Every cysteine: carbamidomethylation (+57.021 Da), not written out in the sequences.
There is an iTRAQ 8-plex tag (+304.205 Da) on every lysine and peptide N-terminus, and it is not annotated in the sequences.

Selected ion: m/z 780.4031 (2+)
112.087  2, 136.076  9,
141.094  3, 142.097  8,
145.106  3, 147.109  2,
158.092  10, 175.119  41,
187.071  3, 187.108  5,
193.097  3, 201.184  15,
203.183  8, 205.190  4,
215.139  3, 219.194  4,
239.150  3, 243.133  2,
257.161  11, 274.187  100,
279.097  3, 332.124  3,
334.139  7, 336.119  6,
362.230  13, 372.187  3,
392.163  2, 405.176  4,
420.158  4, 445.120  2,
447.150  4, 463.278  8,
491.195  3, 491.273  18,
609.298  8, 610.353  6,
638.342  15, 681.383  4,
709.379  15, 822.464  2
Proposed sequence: GEFAIEGYDVR - 99%
Error: -1.1 ppm
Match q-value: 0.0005
Neutral mass: 1558.792 Da
Fragment ions:
  274.187 y(2)
  175.119 y(1)
  491.273 b(2)
  638.342 b(3)
  709.379 b(4)
  362.230 b(1)
  257.161 y(2)-NH3
  158.092 y(1)-NH3
  136.076 imm Y
  463.278 a(2)
  609.298 y(5)
  610.353 a(3)
  336.119 GYD internal
  681.383 a(4)
  215.139 IE-CO internal
  372.187 y(3)-NH3
  187.071 EG internal
  279.097 YD internal
  822.464 b(5)
  112.087 imm R-NH3
  243.133 IE internal

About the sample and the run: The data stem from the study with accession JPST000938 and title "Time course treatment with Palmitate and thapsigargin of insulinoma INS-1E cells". Species sampled: Rattus rattus. Sample conditions: material: INS-1E insulinoma cells; strain: INS-1E. Protease: trypsin. Which instrument and fragmentation? LTQ Orbitrap Velos and HCD.